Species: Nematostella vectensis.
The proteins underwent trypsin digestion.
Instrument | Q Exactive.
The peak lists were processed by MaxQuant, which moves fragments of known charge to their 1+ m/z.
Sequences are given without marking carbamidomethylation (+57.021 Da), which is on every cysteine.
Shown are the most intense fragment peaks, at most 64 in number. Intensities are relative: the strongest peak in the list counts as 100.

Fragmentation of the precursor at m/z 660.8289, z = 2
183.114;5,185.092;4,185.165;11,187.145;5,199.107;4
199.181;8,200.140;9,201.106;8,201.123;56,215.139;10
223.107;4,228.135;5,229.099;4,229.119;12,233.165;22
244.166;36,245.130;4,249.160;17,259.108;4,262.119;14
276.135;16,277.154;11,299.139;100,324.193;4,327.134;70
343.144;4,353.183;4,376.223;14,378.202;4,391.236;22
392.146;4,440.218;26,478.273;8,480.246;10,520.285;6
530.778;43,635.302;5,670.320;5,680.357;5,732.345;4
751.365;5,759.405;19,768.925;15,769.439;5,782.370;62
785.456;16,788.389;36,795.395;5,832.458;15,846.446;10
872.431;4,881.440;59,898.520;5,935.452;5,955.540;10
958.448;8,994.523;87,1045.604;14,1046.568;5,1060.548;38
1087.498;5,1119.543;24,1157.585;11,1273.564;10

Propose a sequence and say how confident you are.
YYLVFDEFPK
Probability correct: 99%

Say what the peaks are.
244.166 y2, 245.130 int FP, 249.160 int YL-CO, 277.154 int YL, 299.139 a2, 327.134 b2, 376.223 int YLV, 391.236 y3, 392.146 int FDE, 440.218 b3, 635.302 y5, 782.370 y6, 881.440 y7, 994.523 y8, 1157.585 y9

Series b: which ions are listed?
b2 and b3.

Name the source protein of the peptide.
Acyl-CoA synthetase (NEMVEDRAFT_v1g209785, A7SBP2), residues 524 to 533.

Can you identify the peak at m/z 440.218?
The ion observed at m/z 440.218 is b3. It represents the first 3 residues (YYL), charge 1+.

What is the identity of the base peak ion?
m/z 299.139, ion a2, the first 2 residues (YY), charge 1+, minus CO.